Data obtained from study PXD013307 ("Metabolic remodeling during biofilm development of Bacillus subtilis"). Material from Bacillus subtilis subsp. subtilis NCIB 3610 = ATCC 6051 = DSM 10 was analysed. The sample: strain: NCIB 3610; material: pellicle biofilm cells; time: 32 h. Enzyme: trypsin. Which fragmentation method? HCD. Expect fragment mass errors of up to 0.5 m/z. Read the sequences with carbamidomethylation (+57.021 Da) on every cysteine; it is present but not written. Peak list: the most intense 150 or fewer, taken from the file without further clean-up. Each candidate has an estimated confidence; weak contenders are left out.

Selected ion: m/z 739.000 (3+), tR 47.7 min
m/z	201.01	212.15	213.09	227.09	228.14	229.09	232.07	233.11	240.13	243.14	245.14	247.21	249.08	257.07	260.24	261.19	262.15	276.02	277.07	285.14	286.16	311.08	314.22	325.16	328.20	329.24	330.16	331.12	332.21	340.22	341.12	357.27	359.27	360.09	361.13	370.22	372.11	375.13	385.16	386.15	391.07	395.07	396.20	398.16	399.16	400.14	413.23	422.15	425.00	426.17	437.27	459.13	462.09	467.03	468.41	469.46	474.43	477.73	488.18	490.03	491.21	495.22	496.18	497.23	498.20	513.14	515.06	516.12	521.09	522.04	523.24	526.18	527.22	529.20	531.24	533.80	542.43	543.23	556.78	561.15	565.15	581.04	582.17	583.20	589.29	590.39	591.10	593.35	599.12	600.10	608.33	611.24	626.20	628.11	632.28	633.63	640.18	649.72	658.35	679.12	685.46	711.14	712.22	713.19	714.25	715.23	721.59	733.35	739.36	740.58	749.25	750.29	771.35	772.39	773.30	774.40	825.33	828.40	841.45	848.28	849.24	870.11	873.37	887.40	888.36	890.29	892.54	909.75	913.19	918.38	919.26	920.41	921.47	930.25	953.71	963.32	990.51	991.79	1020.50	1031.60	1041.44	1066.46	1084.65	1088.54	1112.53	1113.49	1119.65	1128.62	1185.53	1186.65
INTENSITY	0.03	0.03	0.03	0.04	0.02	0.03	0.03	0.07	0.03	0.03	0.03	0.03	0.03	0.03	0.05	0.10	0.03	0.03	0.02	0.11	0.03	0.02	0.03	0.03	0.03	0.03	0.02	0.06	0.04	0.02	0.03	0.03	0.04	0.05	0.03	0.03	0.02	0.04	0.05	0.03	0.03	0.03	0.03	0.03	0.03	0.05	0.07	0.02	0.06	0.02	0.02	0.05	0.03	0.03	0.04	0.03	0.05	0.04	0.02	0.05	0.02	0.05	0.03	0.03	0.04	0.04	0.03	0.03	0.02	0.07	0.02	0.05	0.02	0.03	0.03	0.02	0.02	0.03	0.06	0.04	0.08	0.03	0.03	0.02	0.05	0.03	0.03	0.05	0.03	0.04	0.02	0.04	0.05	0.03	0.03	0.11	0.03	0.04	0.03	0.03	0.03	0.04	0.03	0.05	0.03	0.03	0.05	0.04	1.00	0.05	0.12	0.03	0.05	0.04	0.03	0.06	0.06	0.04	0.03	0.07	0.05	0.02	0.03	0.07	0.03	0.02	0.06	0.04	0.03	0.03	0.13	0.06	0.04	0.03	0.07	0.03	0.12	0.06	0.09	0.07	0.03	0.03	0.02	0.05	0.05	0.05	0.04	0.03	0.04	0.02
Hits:
1. EEDPVHYEESIDSYFISR (probable)
Modifications: none
Intensity explained: 3%
Cleavages seen: 4 of 17
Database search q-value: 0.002
Protein's organism: Bacillus subtilis
Annotated peaks:
ion	m/z
y3	375.13
b10^2	608.33
y5	685.46
prec-H2O^3	733.35
y7	887.40
y7 13C	888.36